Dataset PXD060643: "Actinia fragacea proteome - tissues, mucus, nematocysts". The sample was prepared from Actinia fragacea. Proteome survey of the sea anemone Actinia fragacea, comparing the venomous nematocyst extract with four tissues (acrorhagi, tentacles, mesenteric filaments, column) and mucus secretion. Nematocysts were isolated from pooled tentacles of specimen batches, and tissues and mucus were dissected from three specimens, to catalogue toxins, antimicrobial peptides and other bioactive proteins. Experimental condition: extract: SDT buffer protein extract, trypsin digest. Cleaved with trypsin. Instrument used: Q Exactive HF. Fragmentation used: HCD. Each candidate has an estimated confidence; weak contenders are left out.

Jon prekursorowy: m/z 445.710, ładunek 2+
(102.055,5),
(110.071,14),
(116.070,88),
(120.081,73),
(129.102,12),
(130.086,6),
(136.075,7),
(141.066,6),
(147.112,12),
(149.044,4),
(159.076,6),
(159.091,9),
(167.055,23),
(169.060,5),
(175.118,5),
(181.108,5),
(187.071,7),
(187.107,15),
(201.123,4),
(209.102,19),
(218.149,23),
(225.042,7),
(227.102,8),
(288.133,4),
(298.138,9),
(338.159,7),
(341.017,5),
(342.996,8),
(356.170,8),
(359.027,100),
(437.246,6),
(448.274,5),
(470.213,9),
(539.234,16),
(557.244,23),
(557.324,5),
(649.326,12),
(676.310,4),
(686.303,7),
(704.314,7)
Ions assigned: {"y1 +P": 116.070, "y2 +A": 187.107, "b2 +HA": 209.102, "b3 +F": 356.170, "b4 +N": 470.213, "b5 +S": 557.244, "b6 +F": 704.314, "b3-H2O": 338.159, "b5-H2O": 539.234, "b6-H2O": 686.303, "a2": 181.108, "immonium H": 110.071, "immonium F": 120.081}
Putative peptide: HAFNSFAP (0.99)
Formula: C42H55N11O11
Calculated monoisotopic mass: 889.4083 Da
Explained intensity: 48%